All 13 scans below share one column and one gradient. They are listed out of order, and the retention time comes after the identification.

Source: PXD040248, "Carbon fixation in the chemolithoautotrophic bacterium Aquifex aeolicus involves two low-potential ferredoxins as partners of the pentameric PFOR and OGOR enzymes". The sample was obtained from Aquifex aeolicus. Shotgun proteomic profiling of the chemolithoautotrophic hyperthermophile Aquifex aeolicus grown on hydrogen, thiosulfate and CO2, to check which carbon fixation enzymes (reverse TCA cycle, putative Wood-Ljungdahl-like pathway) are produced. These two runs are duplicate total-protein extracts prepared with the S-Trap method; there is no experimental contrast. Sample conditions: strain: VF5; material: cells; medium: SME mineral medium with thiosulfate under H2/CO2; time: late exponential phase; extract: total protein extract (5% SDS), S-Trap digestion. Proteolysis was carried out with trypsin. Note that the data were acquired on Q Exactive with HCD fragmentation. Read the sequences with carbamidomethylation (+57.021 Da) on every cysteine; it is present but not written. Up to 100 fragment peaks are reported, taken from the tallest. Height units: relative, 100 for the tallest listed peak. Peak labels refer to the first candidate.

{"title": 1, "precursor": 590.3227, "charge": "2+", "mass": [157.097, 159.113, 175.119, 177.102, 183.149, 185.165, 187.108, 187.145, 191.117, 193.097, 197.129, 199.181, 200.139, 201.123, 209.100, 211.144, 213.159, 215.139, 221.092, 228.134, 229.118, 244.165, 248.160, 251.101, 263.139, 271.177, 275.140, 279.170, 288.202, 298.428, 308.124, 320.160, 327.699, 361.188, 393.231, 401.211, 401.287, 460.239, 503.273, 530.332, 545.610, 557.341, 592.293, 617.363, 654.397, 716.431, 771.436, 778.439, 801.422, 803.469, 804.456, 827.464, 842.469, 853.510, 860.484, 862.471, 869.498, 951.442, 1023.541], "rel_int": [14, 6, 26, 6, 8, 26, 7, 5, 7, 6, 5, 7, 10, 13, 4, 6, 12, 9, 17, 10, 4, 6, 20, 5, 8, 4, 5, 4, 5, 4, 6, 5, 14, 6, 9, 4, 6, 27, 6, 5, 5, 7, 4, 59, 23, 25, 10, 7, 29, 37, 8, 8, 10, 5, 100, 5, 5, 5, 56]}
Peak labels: {"175.119": "y_1 +R", "288.202": "y_2 +I", "401.287": "y_3 +L", "530.332": "y_4 +E", "617.363": "y_5 +S", "716.431": "y_6 +V", "803.469": "y_7 +S", "860.484": "y_8 +G", "1023.541": "y_9 +Y", "157.097": "b_2 +GV", "320.160": "b_3 +Y", "271.177": "y_2-NH3", "393.231": "y_7-H2O²⁺", "842.469": "y_8-H2O", "503.273": "y_9-H2O²⁺", "159.113": "int SV-CO", "187.108": "int SV", "193.097": "int YG-CO", "221.092": "int YG", "263.139": "int VY", "308.124": "int YGS"}
Leading candidate: GVYGSVSELIR
Confidence in the match: high, 99%
tR = 106.5 min

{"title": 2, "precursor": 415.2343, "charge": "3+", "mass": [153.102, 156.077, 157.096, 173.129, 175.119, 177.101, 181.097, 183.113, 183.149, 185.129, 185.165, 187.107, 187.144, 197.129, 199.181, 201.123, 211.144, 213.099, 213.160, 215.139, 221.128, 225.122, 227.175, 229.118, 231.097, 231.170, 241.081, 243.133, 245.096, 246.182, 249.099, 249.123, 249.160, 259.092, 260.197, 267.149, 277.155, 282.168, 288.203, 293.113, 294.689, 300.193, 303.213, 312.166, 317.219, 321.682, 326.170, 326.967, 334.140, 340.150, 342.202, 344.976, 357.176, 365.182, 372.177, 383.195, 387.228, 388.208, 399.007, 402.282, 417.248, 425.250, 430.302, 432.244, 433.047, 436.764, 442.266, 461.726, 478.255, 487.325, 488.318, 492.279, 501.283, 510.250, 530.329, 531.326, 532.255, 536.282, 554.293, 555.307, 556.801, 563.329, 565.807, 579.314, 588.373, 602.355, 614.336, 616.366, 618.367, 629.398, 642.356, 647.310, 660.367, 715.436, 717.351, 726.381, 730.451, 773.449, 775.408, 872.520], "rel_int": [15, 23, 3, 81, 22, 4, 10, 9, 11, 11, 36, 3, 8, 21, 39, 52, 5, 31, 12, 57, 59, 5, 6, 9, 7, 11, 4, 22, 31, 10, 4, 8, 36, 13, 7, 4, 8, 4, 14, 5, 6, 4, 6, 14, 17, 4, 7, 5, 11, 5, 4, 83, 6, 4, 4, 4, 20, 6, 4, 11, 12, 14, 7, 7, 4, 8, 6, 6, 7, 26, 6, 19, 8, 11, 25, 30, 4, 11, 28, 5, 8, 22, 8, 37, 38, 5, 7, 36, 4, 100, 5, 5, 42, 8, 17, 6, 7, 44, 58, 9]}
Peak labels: {"175.119": "y_1 +R", "303.213": "y_2 +K", "402.282": "y_3 +V", "531.326": "y_4 +E", "660.367": "y_5 +E", "773.449": "y_6 +L", "387.228": "y_6²⁺", "872.520": "y_7 +V", "436.764": "y_7²⁺", "501.283": "y_8²⁺ +E", "565.807": "y_9²⁺ +E", "243.133": "b_2 +LE", "372.177": "b_3 +E", "642.356": "y_5-H2O", "321.682": "y_5-H2O²⁺", "492.279": "y_8-H2O²⁺", "556.801": "y_9-H2O²⁺", "225.122": "b_2-H2O", "215.139": "a_2", "342.202": "int EVL"}
Leading candidate: LEEVLEEVKR
Confidence in the match: high, 99%
Apparently also in the isolation window: TVVIELR, charge 2, m/z 415.26; its peaks: b_2 201.123, y_2 288.203, b_3 300.193, y_3 417.248, y_4 530.329, y_5 629.398
tR = 66.4 min

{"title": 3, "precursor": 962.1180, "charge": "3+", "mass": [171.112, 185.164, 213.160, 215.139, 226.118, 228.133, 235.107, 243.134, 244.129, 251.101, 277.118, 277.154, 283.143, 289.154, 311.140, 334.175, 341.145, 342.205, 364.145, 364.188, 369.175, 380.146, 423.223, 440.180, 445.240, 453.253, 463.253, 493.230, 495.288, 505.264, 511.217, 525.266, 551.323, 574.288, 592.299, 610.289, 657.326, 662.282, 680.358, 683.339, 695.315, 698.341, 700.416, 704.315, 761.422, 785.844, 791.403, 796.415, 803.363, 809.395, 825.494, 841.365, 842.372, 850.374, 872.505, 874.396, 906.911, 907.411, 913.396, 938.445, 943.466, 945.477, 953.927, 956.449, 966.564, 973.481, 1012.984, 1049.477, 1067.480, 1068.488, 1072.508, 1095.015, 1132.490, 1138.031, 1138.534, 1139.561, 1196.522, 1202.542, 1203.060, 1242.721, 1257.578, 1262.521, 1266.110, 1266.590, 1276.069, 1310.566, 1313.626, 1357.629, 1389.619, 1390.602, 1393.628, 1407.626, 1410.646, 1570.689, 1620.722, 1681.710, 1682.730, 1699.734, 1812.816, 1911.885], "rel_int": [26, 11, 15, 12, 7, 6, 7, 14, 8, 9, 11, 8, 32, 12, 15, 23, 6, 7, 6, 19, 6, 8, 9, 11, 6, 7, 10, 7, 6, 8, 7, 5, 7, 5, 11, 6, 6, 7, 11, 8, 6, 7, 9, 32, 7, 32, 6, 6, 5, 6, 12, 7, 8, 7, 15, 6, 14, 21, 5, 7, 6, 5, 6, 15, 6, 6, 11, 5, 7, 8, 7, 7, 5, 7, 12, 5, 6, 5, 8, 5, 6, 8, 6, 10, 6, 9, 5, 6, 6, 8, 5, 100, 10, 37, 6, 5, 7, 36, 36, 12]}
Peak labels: {"423.223": "y_3 +FEK", "551.323": "y_4 +K", "680.358": "y_5 +E", "809.395": "y_6 +E", "938.445": "y_7 +E", "1067.480": "y_8 +E", "1196.522": "y_9 +E", "1310.566": "y_10 +N", "1407.626": "y_11 +P", "704.315": "y_11²⁺", "1570.689": "y_12 +Y", "785.844": "y_12²⁺", "1699.734": "y_13 +E", "850.374": "y_13²⁺", "1812.816": "y_14 +I", "906.911": "y_14²⁺", "1911.885": "y_15 +V", "956.449": "y_15²⁺", "1012.984": "y_16²⁺ +L", "1138.031": "y_18²⁺ +SY", "1202.542": "y_19²⁺ +E", "1276.069": "y_20²⁺ +F", "1357.629": "y_21²⁺ +Y", "171.112": "b_2 +VA", "334.175": "b_3 +Y", "610.289": "b_5 +FE", "973.481": "b_8 +SYL", "791.403": "y_6-H2O", "1049.477": "y_8-H2O", "1389.619": "y_11-H2O", "1390.602": "y_11-NH3", "695.315": "y_11-H2O²⁺", "1681.710": "y_13-H2O", "1682.730": "y_13-NH3", "841.365": "y_13-H2O²⁺", "842.372": "b_7-H2O", "185.164": "int LV-CO", "213.160": "int LV", "215.139": "int IE-CO", "235.107": "int AY", "243.134": "int IE", "251.101": "int SY", "277.118": "int FE", "277.154": "int YL", "283.143": "int YF-CO", "311.140": "int YF", "341.145": "int PNE", "342.205": "int VIE", "364.188": "int SYL", "380.146": "int ESY", "440.180": "int YFE", "463.253": "int SYLV", "493.230": "int ESYL", "505.264": "int VIEY", "511.217": "int AYFE", "907.411": "y_14²⁺ iso1", "1068.488": "y_8 iso1", "1138.534": "y_18²⁺ iso1"}
Leading candidate: VAYFESYLVIEYPNEEEEEKFEK
Confidence in the match: high, 99%
tR = 133.3 min

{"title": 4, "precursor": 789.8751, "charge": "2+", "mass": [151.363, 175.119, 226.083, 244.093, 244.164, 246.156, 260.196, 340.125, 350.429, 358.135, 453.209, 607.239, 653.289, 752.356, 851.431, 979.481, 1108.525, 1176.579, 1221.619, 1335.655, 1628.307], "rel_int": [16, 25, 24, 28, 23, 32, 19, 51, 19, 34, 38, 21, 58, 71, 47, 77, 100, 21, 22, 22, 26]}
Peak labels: {"175.119": "y_1 +R", "246.156": "y_2 +A", "653.289": "y_5 +YED", "752.356": "y_6 +V", "851.431": "y_7 +V", "979.481": "y_8 +Q", "1108.525": "y_9 +E", "1221.619": "y_10 +L", "1335.655": "y_11 +N", "244.093": "b_2 +EN", "358.135": "b_3 +N", "226.083": "b_2-H2O", "340.125": "b_3-H2O", "453.209": "b_4-H2O"}
Leading candidate: ENNLEQVVYEDAR
Confidence in the match: high, 99%
tR = 100.2 min

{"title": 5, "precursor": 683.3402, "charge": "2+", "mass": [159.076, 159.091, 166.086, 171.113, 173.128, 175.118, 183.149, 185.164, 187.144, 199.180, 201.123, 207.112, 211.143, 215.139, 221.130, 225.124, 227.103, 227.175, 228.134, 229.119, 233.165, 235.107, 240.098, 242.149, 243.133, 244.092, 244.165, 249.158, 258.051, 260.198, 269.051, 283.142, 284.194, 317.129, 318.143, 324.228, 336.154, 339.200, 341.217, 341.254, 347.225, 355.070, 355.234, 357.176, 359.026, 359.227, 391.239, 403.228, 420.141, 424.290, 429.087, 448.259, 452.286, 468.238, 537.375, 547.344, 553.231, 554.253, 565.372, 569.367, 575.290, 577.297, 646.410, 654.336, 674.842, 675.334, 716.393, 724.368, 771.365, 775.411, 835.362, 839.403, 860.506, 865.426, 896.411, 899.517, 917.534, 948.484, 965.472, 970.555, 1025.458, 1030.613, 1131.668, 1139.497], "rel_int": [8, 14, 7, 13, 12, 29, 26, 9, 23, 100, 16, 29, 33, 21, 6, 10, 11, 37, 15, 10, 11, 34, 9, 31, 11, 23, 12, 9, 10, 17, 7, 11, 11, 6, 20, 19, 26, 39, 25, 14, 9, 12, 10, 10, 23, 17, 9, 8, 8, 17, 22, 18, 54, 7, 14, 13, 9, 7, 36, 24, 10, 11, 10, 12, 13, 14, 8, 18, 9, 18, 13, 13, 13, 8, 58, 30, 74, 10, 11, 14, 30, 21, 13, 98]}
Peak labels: {"260.198": "y_2 +IK", "391.239": "y_3 +M", "448.259": "y_4 +G", "577.297": "y_5 +E", "724.368": "y_6 +F", "839.403": "y_7 +D", "896.411": "y_8 +G", "1025.458": "y_9 +E", "1139.497": "y_10 +N", "227.175": "b_2 +LL", "341.217": "b_3 +N", "771.365": "b_7-H2O", "199.180": "a_2", "357.176": "int LNE"}
Leading candidate: LLNEGDFEGMIK
Confidence in the match: high, 99%
tR = 123.1 min

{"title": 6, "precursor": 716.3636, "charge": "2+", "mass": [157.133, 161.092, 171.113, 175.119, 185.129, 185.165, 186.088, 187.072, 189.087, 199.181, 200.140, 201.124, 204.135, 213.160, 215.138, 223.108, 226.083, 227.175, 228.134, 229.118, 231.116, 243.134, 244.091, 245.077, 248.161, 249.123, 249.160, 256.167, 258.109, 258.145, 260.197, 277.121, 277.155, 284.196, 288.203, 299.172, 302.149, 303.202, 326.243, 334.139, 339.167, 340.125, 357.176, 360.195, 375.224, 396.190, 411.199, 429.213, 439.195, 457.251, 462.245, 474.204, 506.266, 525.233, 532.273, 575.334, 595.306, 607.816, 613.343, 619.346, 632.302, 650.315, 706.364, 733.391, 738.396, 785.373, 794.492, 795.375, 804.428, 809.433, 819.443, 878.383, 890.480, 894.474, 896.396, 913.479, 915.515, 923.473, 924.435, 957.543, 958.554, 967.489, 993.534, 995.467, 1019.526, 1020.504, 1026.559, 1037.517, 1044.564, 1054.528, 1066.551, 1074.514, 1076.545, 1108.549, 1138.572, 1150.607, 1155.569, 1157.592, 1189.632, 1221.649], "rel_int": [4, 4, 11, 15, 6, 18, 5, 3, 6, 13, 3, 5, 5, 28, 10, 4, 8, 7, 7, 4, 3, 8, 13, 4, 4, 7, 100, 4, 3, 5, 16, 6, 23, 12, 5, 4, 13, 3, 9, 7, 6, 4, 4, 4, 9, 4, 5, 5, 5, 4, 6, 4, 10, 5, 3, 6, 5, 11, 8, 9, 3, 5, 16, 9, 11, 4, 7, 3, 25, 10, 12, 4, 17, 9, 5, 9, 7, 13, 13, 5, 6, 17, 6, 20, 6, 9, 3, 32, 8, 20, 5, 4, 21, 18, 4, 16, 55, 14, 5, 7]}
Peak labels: {"260.197": "y_2 +IK", "375.224": "y_3 +D", "506.266": "y_4 +M", "619.346": "y_5 +L", "733.391": "y_6 +N", "804.428": "y_7 +A", "967.489": "y_8 +Y", "1054.528": "y_9 +S", "1155.569": "y_10 +T", "277.155": "b_2 +YI", "360.195": "b_3-H2O", "795.375": "b_7-H2O", "249.160": "a_2", "299.172": "int ANL", "474.204": "int NLMD"}
Leading candidate: YITSYANLMDIK
Confidence in the match: high, 99%
tR = 125.4 min

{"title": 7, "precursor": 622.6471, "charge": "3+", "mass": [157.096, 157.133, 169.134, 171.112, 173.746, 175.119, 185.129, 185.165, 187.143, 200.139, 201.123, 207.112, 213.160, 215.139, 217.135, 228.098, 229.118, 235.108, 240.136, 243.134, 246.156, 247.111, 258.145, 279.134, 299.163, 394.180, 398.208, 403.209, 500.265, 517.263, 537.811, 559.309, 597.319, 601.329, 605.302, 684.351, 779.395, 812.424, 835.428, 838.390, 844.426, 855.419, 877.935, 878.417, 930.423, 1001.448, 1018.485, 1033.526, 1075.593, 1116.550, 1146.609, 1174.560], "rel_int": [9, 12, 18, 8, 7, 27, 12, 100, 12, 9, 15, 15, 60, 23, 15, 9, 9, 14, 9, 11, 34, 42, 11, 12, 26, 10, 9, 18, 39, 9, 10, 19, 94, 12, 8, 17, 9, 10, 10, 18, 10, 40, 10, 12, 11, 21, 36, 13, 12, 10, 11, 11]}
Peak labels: {"175.119": "y_1 +R", "403.209": "y_3 +PM", "500.265": "y_4 +P", "597.319": "y_5 +P", "299.163": "y_5²⁺", "684.351": "y_6 +S", "855.419": "y_8 +GN", "1018.485": "y_9 +Y", "1174.560": "y_11 +GV", "213.160": "b_2 +VI", "838.390": "y_8-NH3", "1001.448": "y_9-NH3", "185.165": "a_2", "157.096": "int GV", "207.112": "int YA-CO", "235.108": "int YA"}
Leading candidate: VIYASSAGVYGNSPPPMR
Confidence in the match: high, 99%
tR = 92.2 min

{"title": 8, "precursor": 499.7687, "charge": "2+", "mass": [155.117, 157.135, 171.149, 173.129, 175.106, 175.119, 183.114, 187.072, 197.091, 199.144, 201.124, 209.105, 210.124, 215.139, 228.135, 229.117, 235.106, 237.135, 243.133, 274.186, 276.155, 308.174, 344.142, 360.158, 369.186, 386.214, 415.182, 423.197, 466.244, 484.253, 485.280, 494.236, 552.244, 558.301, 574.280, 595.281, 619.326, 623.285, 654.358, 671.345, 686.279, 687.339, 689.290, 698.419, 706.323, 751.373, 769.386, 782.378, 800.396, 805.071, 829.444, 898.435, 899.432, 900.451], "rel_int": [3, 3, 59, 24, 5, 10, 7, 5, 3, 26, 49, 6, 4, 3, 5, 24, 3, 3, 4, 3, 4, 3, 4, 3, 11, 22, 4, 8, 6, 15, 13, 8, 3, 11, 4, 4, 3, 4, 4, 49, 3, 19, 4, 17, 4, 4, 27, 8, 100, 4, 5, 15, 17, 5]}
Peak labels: {"175.119": "y_1 +R", "386.214": "y_3 +PN", "485.280": "y_4 +V", "671.345": "y_6 +GE", "800.396": "y_7 +E", "199.144": "b_2 +VV", "369.186": "y_3-NH3", "782.378": "y_7-H2O", "171.149": "a_2", "187.072": "int EG", "201.124": "int VE-CO", "229.117": "int VE", "415.182": "int VEGE"}
Leading candidate: VVEGEVPNR
Confidence in the match: high, 98%
tR = 27.8 min

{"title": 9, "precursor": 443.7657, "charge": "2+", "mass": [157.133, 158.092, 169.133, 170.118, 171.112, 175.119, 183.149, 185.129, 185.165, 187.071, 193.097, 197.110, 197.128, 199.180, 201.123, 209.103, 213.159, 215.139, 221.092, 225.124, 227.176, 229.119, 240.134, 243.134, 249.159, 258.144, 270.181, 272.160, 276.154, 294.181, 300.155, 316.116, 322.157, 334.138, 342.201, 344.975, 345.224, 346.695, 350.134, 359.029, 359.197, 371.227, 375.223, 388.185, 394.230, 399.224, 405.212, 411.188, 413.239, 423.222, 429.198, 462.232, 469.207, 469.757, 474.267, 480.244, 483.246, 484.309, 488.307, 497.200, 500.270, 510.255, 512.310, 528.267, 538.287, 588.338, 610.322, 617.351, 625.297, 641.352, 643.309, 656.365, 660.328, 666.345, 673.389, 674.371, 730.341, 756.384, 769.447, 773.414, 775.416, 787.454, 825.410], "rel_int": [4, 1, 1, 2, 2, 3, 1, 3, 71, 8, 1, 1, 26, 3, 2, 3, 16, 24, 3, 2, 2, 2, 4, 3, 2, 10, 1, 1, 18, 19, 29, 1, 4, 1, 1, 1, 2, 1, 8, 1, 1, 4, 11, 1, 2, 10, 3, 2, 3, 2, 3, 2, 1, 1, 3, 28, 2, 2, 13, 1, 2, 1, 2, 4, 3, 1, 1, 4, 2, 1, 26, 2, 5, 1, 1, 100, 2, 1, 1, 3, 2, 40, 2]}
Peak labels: {"276.154": "y_2 +EK", "375.223": "y_3 +V", "488.307": "y_4 +L", "617.351": "y_5 +E", "674.371": "y_6 +G", "787.454": "y_7 +L", "394.230": "y_7²⁺", "213.159": "b_2 +VL", "270.181": "b_3 +G", "399.224": "b_4 +E", "512.310": "b_5 +L", "258.144": "y_2-H2O", "656.365": "y_6-H2O", "769.447": "y_7-H2O", "185.165": "a_2", "371.227": "a_4", "484.309": "a_5", "171.112": "int LG", "187.071": "int GE", "201.123": "int VE-CO", "215.139": "int EL-CO", "225.124": "int EL-H2O", "229.119": "int VE", "243.134": "int EL", "300.155": "int LGE", "342.201": "int ELV", "413.239": "int LGEL"}
Leading candidate: VLGELVEK
Confidence in the match: high, 99%
tR = 58.3 min

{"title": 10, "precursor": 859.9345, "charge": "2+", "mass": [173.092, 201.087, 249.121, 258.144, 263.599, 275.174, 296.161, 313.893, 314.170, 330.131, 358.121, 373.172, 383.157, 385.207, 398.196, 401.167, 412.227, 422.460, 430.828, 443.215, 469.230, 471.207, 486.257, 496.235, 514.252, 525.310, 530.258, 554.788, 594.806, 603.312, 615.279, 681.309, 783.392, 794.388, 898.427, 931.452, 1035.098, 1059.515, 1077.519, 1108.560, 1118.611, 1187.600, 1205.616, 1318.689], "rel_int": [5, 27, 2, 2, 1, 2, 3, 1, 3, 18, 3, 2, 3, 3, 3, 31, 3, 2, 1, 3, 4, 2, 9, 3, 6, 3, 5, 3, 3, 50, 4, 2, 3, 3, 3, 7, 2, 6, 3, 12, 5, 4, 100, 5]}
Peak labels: {"275.174": "y_2 +QK", "412.227": "y_3 +H", "525.310": "y_4 +L", "783.392": "y_6 +EE", "898.427": "y_7 +D", "1108.560": "y_9 +PL", "554.788": "y_9²⁺", "1205.616": "y_10 +P", "603.312": "y_10²⁺", "1318.689": "y_11 +L", "201.087": "b_2 +AE", "330.131": "b_3 +E", "401.167": "b_4 +A", "514.252": "b_5 +L", "258.144": "y_2-NH3", "1187.600": "y_10-H2O", "594.806": "y_10-NH3²⁺", "383.157": "b_4-H2O", "496.235": "b_5-H2O", "173.092": "a_2", "373.172": "a_4", "486.257": "a_5", "296.161": "int EAL-H2O", "314.170": "int EAL", "443.215": "int EEAL", "681.309": "int PPLDEE"}
Leading candidate: AEEALPPLDEELHQK
Confidence in the match: high, 99%
tR = 87.2 min

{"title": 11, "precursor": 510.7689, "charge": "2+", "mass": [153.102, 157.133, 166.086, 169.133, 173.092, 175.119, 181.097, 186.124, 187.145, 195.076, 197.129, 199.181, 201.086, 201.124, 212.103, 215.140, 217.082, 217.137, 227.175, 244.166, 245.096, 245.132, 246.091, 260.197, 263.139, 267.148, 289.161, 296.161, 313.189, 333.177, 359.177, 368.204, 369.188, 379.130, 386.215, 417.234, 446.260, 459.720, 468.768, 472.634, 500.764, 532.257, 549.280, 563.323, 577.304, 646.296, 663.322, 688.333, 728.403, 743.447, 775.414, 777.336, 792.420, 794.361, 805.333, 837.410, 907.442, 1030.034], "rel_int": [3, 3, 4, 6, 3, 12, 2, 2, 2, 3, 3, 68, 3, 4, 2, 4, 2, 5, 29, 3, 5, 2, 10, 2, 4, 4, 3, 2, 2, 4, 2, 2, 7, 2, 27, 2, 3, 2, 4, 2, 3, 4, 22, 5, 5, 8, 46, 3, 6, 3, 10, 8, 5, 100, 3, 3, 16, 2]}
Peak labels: {"175.119": "y_1 +R", "289.161": "y_2 +N", "386.215": "y_3 +P", "549.280": "y_4 +Y", "663.322": "y_5 +N", "794.361": "y_6 +M", "907.442": "y_7 +L", "227.175": "b_2 +LL", "368.204": "y_3-H2O", "369.188": "y_3-NH3", "532.257": "y_4-NH3", "646.296": "y_5-NH3", "777.336": "y_6-NH3", "199.181": "a_2", "212.103": "int PN", "217.137": "int LM-CO", "245.132": "int LM", "246.091": "int MN", "359.177": "int LMN"}
Leading candidate: LLMNYPNR
Confidence in the match: high, 99%
tR = 67.3 min

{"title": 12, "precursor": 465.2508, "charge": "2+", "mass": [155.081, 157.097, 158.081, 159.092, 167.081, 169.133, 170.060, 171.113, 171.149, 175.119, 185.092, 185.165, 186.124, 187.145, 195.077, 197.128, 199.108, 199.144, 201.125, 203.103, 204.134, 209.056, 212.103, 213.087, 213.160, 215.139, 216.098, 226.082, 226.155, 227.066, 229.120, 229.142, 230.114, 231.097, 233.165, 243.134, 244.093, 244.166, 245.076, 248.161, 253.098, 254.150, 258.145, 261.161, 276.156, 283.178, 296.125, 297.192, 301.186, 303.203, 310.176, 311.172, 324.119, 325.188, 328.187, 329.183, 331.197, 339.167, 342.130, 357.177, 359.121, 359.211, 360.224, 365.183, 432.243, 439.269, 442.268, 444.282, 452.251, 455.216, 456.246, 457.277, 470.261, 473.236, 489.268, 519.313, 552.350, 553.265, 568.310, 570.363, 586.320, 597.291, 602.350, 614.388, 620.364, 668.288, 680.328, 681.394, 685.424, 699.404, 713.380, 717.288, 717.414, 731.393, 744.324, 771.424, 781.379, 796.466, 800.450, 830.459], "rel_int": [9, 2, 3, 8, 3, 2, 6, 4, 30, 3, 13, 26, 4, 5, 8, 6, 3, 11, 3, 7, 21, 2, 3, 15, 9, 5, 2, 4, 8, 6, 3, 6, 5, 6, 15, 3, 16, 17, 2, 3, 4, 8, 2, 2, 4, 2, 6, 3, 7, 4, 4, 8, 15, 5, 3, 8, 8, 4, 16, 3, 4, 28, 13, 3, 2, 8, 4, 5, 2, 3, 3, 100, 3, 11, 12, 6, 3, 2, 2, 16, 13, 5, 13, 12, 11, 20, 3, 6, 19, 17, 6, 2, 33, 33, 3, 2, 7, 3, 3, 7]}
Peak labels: {"204.134": "y_2 +GK", "303.203": "y_3 +V", "360.224": "y_4 +G", "457.277": "y_5 +P", "229.142": "y_5²⁺", "570.363": "y_6 +L", "699.404": "y_7 +E", "800.450": "y_8 +T", "231.097": "b_2 +ET", "186.124": "y_2-H2O", "681.394": "y_7-H2O", "213.087": "b_2-H2O", "342.130": "b_3-H2O", "455.216": "b_4-H2O", "203.103": "a_2", "456.246": "parent-H2O²⁺", "254.150": "int PGV", "311.172": "int PGVG"}
Leading candidate: ETELPGVGK
Confidence in the match: high, 99%
tR = 46.6 min

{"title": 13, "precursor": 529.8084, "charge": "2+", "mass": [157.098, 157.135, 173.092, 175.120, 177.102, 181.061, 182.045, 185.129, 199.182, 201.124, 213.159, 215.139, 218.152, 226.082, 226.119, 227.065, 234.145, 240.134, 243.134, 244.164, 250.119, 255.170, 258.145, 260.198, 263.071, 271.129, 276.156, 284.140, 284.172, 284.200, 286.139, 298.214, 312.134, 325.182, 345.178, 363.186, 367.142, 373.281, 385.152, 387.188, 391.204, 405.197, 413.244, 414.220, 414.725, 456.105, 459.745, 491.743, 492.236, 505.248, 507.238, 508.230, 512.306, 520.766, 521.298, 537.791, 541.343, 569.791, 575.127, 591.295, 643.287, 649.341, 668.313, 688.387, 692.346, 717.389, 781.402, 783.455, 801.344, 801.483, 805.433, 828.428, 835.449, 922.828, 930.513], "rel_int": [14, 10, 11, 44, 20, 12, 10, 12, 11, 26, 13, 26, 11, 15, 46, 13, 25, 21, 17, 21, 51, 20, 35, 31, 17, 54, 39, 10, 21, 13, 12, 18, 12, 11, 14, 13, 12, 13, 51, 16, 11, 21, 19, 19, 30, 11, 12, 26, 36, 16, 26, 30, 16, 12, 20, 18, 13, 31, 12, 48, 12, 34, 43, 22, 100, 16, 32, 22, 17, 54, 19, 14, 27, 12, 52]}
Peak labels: {"276.156": "y_2 +EK", "405.197": "y_3 +E", "688.387": "y_6 +GLI", "801.483": "y_7 +L", "930.513": "y_8 +E", "258.145": "b_2 +KE", "541.343": "b_5 +LGL", "783.455": "b_7 +IE", "387.188": "y_3-H2O", "240.134": "b_2-H2O", "521.298": "parent-NH3²⁺"}
Leading candidate: KELGLIEEK
Confidence in the match: high, 99%
tR = 44.9 min